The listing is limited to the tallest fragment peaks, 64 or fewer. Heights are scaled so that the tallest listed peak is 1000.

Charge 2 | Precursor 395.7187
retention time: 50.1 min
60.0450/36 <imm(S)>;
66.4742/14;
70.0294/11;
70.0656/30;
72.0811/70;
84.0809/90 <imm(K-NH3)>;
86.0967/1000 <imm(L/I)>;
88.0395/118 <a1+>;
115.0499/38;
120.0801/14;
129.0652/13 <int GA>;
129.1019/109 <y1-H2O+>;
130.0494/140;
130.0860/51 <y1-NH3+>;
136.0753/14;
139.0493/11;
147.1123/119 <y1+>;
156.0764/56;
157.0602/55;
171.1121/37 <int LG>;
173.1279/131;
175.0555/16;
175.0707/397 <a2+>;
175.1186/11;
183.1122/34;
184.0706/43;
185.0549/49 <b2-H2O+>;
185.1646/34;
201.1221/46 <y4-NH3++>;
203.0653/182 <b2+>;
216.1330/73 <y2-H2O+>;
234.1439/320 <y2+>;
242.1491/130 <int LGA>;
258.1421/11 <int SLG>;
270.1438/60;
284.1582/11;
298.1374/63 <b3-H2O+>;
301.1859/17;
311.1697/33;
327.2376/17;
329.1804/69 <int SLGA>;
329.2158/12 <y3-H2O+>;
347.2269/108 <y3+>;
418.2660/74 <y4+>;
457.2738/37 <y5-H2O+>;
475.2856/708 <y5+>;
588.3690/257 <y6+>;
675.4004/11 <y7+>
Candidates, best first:
#1 DSLGALSK	0.99
Modified residues: none
Formula: C33H59N9O13
Precursor error: -0.5 ppm
Intensity explained: 83%
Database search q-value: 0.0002
Residues whose order the peaks leave open: none

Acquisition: Organism: Saccharomyces cerevisiae. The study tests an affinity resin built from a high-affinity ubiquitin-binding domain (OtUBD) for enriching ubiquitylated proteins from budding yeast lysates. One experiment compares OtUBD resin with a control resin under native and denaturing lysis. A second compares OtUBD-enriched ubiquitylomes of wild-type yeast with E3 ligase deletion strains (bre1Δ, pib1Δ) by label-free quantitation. Sample details: material: whole cell lysate, affinity pulldown eluate; medium: YPD; time: mid-exponential phase. The digesting enzyme was trypsin. Instrument | Q Exactive.